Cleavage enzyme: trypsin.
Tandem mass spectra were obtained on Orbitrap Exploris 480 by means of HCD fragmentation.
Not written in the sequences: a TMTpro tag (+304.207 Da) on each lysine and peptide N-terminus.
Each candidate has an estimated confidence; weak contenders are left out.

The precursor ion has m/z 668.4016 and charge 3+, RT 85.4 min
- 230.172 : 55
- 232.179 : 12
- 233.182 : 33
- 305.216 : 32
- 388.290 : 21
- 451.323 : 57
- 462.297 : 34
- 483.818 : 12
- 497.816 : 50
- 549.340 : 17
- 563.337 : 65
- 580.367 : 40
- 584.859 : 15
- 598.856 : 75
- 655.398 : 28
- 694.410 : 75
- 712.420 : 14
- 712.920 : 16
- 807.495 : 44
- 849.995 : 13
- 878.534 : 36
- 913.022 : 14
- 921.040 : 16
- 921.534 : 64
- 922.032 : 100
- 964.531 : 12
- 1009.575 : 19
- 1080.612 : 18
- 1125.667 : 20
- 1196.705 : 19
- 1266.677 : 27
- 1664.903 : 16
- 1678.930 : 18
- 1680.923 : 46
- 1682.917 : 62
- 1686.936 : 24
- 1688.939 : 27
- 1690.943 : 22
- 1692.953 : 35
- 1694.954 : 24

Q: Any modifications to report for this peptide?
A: No, none to report.

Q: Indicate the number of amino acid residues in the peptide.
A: It has 10 residues.

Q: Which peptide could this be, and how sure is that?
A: KGEAMALNEK (firm)

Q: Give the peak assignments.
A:
tag ion: 305.216
y(1): 451.323
b(3)^2: 462.297
b(4)^2: 497.816
b(5)^2: 563.337
y(2): 580.367
b(6)^2: 598.856
b(7)^2: 655.398
y(3): 694.410
b(8)^2: 712.420
b(8)^2+i: 712.920
y(4): 807.495
y(5): 878.534
y(6): 1009.575
y(7): 1080.612
b(5): 1125.667
b(6): 1196.705
y(9): 1266.677

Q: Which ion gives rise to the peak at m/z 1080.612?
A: m/z 1080.612, ion y(7), the last 7 residues (AMALNEK), charge 1+.

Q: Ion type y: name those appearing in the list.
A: y1, y2, y3, y4, y5, y6, y7 and y9.

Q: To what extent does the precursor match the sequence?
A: Calc. m/z 668.3974, error +6.3 ppm.

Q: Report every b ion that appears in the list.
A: b3, b4, b5, b6, b7 and b8.